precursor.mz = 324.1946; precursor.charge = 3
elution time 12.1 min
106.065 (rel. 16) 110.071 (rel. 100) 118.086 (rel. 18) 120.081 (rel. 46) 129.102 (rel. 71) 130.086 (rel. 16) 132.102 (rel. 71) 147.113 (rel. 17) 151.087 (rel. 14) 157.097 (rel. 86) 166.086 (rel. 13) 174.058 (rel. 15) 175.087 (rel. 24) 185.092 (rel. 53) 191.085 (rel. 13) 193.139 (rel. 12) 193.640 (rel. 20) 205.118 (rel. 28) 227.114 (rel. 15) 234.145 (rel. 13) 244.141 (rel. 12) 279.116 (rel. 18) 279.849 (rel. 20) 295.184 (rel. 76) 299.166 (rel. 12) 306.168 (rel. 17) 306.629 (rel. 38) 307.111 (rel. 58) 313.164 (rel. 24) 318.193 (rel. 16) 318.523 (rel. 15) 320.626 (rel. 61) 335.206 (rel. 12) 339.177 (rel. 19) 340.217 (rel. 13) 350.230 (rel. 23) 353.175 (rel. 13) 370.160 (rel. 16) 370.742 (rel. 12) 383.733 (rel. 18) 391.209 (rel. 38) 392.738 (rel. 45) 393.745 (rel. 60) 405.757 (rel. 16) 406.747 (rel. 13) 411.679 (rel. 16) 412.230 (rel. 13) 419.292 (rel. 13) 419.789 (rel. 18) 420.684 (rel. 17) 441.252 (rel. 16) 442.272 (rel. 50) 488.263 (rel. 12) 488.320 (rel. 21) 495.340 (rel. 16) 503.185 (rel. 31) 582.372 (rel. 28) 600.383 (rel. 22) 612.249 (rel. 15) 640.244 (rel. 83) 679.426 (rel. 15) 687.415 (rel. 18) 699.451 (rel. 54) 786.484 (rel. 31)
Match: SPSPRLKSV [0.99]
Formula: C42H75N13O13 | Monoisotopic mass: 969.5607 Da | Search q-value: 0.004 | Protein's organism: Homo sapiens | Precursor neutral mass: 969.562 Da | Order not fixed by the main ion series: P4-K7
Annotated peaks:
106.065 (rel. 16)[?] 110.071 (rel. 100)[?] 118.086 (rel. 18)[y1] 120.081 (rel. 46)[?] 129.102 (rel. 71)[?] 130.086 (rel. 16)[?] 132.102 (rel. 71)[?] 147.113 (rel. 17)[?] 151.087 (rel. 14)[?] 157.097 (rel. 86)[a2] 166.086 (rel. 13)[?] 174.058 (rel. 15)[?] 175.087 (rel. 24)[?] 185.092 (rel. 53)[b2] 191.085 (rel. 13)[?] 193.139 (rel. 12)[?] 193.640 (rel. 20)[?] 205.118 (rel. 28)[y2] 227.114 (rel. 15)[?] 234.145 (rel. 13)[?] 244.141 (rel. 12)[?] 279.116 (rel. 18)[?] 279.849 (rel. 20)[?] 295.184 (rel. 76)[y8+++] 299.166 (rel. 12)[?] 306.168 (rel. 17)[?] 306.629 (rel. 38)[?] 307.111 (rel. 58)[?] 313.164 (rel. 24)[?] 318.193 (rel. 16)[precursor-H2O+++] 318.523 (rel. 15)[?] 320.626 (rel. 61)[?] 335.206 (rel. 12)[?] 339.177 (rel. 19)[?] 340.217 (rel. 13)[?] 350.230 (rel. 23)[y6++] 353.175 (rel. 13)[?] 370.160 (rel. 16)[?] 370.742 (rel. 12)[?] 383.733 (rel. 18)[b7++] 391.209 (rel. 38)[?] 392.738 (rel. 45)[?] 393.745 (rel. 60)[y7++] 405.757 (rel. 16)[?] 406.747 (rel. 13)[?] 411.679 (rel. 16)[?] 412.230 (rel. 13)[?] 419.292 (rel. 13)[?] 419.789 (rel. 18)[?] 420.684 (rel. 17)[?] 441.252 (rel. 16)[?] 442.272 (rel. 50)[y8++] 488.263 (rel. 12)[?] 488.320 (rel. 21)[?] 495.340 (rel. 16)[internal-PRLK] 503.185 (rel. 31)[?] 582.372 (rel. 28)[internal-PRLKS] 600.383 (rel. 22)[?] 612.249 (rel. 15)[?] 640.244 (rel. 83)[?] 679.426 (rel. 15)[internal-PSPRLK] 687.415 (rel. 18)[?] 699.451 (rel. 54)[y6] 786.484 (rel. 31)[y7]

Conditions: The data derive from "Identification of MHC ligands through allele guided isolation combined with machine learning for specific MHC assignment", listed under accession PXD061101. Sample: Homo sapiens. The sample: strain: LP-1; material: cell line MHC class I immunopeptides; extract: 35% acetonitrile C18 elution. No digest: the peptides were measured without adding a protease. Tandem mass spectra were obtained on Q Exactive by means of HCD fragmentation.